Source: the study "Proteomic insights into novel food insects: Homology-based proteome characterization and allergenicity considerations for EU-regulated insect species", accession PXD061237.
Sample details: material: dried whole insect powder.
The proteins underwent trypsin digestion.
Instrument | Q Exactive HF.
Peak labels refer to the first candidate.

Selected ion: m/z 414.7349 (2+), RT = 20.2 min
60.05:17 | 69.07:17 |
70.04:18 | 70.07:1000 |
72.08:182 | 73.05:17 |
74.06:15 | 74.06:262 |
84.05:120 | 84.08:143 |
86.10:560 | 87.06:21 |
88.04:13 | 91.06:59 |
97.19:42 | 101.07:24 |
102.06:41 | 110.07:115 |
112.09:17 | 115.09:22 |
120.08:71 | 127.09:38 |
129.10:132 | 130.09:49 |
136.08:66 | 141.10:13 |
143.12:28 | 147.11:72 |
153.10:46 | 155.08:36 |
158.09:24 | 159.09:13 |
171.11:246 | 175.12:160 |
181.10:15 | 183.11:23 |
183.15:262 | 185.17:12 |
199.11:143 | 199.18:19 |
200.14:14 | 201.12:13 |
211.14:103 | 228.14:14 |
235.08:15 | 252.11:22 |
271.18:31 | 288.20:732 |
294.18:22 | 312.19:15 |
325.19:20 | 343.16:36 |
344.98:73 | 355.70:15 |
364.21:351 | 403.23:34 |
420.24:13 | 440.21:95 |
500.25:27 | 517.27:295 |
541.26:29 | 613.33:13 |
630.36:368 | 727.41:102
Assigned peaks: 175.12 (y1 +R) | 288.20 (y2 +I) | 403.23 (y3 +D) | 517.27 (y4 +N) | 630.36 (y5 +L) | 727.41 (y6 +P) | 364.21 (y6^2) | 199.11 (b2 +TP) | 312.19 (b3 +L) | 541.26 (b5 +ND) | 158.09 (y1-NH3) | 271.18 (y2-NH3) | 500.25 (y4-NH3) | 613.33 (y5-NH3) | 355.70 (y6-NH3^2) | 181.10 (b2-H2O) | 294.18 (b3-H2O) | 74.06 (a1) | 171.11 (a2) | 183.15 (internal PL-CO) | 200.14 (internal LN-CO) | 211.14 (internal PL) | 228.14 (internal LN) | 325.19 (internal PLN) | 343.16 (internal LND) | 440.21 (internal PLND) | 70.07 (P immonium) | 86.10 (L/I immonium) | 87.06 (N immonium) | 88.04 (D immonium) | 112.09 (R-NH3 immonium)
Top candidate: TPLNDIR
Posterior probability: 99%
Modified residues: none
Theoretical neutral mass: 827.4501 Da
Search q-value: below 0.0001
Precursor neutral mass: 827.455 Da